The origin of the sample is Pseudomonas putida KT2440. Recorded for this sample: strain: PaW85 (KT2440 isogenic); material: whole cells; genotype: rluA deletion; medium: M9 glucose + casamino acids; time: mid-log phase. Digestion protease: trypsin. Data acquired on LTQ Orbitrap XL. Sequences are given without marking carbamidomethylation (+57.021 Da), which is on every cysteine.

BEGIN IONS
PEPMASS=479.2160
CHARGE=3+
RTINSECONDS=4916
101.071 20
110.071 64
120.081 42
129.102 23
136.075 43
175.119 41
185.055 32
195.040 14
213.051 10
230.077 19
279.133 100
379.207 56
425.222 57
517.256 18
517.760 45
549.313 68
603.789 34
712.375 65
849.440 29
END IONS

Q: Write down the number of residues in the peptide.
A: Residues: 13.

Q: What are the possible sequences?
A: DNGDGQHYAVGFR (confident, 99%)

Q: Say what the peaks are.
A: 101.07: Imm-Q, 110.07: Imm-H, 120.08: Imm-F, 136.08: Imm-Y, 175.12: y1+, 213.05: b2-NH3+, 230.08: b2+, 379.21: y3+, 425.22: y7++, 517.76: y9++, 549.31: y5+, 603.79: y11++, 712.38: y6+, 849.44: y7+

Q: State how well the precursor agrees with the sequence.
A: Since the calculated m/z is 479.2165, the error works out to -1.0 ppm.

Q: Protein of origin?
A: DUF1513 domain-containing protein (PP_0908, Q88PE2), residues 39 to 51.

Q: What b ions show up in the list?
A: b2.

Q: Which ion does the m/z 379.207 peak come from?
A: Peak m/z 379.207 -> y3+: the last 3 residues (GFR), charge 1+.